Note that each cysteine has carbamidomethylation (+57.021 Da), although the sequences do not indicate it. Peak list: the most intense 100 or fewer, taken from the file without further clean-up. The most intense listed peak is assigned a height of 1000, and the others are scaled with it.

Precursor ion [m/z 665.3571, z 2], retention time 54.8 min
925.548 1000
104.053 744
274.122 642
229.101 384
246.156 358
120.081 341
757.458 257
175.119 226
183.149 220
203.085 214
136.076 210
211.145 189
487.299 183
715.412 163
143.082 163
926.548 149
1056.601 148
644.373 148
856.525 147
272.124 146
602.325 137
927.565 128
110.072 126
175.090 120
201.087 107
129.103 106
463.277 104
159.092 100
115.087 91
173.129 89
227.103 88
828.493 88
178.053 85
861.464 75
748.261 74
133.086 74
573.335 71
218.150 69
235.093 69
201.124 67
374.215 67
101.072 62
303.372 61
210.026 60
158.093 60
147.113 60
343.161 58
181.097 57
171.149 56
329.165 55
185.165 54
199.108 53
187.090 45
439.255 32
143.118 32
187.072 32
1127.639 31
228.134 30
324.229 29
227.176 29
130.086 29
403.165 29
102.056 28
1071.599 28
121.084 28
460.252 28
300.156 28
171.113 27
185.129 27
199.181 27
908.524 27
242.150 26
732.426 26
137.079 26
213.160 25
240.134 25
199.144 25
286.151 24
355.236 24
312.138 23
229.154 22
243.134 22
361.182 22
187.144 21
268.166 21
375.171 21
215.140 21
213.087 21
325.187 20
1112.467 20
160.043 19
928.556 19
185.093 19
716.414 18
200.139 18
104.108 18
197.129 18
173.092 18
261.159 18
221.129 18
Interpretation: AAMMPLLDLAQR
Probability: 0.99
Elemental formula: C57H100N16O16S2 | Monoisotopic mass: 1328.6945 Da | Matched intensity: 54% | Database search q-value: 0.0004
Annotation:
- y1, 175.119
- y3, 374.215
- y4, 487.299
- y5, 602.325
- y6, 715.412
- y7, 828.493
- y8, 925.548
- y8^2, 463.277
- b2, 143.082
- b3, 274.122
- y1-NH3, 158.093
- y2-NH3, 286.151
- y8-NH3, 908.524
- a2, 115.087
- internal AM-CO, 175.090
- internal PL-CO, 183.149
- internal LA, 185.129
- internal LL-CO, 199.181
- internal AM, 203.085
- internal PL, 211.145
- internal LL, 227.176
- internal MP, 229.101
- internal DLA, 300.156
- internal PLL, 324.229
- internal PLLD, 439.255
- imm Q, 101.072
- imm M, 104.053
- y6 iso1, 716.414
- y8 iso1, 926.548

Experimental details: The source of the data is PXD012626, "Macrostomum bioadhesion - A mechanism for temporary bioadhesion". The sample under study is from Macrostomum lignano. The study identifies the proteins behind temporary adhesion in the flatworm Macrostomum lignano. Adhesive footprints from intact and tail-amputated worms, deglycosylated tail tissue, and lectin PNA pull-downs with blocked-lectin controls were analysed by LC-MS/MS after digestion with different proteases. Digested with trypsin. Acquisition: HCD on Q Exactive.